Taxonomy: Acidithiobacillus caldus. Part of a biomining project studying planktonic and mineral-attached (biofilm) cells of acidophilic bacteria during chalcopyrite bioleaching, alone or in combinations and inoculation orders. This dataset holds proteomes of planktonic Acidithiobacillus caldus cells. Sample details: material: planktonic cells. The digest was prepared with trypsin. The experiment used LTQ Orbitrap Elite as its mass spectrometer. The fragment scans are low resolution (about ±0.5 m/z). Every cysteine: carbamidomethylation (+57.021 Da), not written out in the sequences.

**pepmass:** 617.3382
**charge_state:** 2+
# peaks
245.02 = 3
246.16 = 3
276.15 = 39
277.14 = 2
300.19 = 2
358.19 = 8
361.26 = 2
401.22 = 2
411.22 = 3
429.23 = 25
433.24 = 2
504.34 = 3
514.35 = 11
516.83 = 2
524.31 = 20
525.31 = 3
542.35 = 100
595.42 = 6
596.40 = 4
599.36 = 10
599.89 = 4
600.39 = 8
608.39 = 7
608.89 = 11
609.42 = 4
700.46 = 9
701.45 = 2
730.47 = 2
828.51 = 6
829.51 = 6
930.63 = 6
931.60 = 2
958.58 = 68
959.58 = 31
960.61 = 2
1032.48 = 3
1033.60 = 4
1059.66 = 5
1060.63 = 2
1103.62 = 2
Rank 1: IAGFQGRVETR (near certain, 99%)
Monoisotopic mass: 1232.6626 Da
Precursor mass error: -0.6 ppm
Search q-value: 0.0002
Organism: Acidithiobacillus caldus
Measured neutral mass: 1232.662 Da
Labelled peaks: y2 +TR (276.15) | y4 +VE (504.34) | b7 (730.47) | b8 +V (829.51) | b9 +E (958.58) | b10 +T (1059.66) | y6-NH3 (700.46) | y7-NH3 (828.51) | y9-NH3 (1032.48) | y10-NH3 (1103.62) | a9 (930.63) | parent-H2O++ (608.39) | y6-NH3 M+1 (701.45) | b9 M+1 (959.58) | b10 M+1 (1060.63)